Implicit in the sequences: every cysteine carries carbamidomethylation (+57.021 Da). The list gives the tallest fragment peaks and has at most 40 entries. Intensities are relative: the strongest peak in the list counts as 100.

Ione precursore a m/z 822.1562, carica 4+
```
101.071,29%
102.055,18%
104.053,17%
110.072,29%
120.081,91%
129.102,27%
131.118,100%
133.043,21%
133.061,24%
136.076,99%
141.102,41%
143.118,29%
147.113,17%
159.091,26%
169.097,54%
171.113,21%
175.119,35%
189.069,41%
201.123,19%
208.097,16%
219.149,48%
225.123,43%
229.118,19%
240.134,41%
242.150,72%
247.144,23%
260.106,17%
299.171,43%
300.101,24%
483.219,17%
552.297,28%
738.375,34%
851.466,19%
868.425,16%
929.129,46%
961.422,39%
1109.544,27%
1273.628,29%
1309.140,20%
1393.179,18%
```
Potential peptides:
1. LQGMAPAAGADLDKIGLHSDSQEELWMFVR	90%
Modified residues: none
Chemical formula: C144H225N39O45S2
Calculated monoisotopic mass: 3284.5958 Da
Intensity explained: 72%
Backbone bonds with an ion: 10 of 29
Species: Homo sapiens
Residues whose order the peaks leave open: L1-Q2, M4-A5, P6-A7, G9-Q22, M27-V29
Ions assigned: 101.071 is imm(Q), 102.055 is imm(E), 104.053 is imm(M), 110.072 is imm(H), 120.081 is imm(F), 141.102 is int(AP-CO), 143.118 is int(IG-CO), 159.091 is imm(W), 169.097 is int(AP), 171.113 is int(IG), 175.119 is y1, 189.069 is int(GM), 201.123 is int(DL-CO), 219.149 is int(FV-CO), 225.123 is b2-NH3, 229.118 is int(DL), 240.134 is int(APA), 242.150 is b2, 247.144 is int(FV), 260.106 is int(GMA), 299.171 is b3, 483.219 is int(PAAGAD), 552.297 is y4, 738.375 is y5, 851.466 is y6, 929.129 is y25+++, 1109.544 is y8, 1273.628 is y22++, 1309.140 is y23++, 1393.179 is y25++

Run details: Species sampled: Homo sapiens. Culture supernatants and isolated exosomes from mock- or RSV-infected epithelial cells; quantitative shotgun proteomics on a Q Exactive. The digest was prepared with trypsin. Acquired with HCD fragmentation.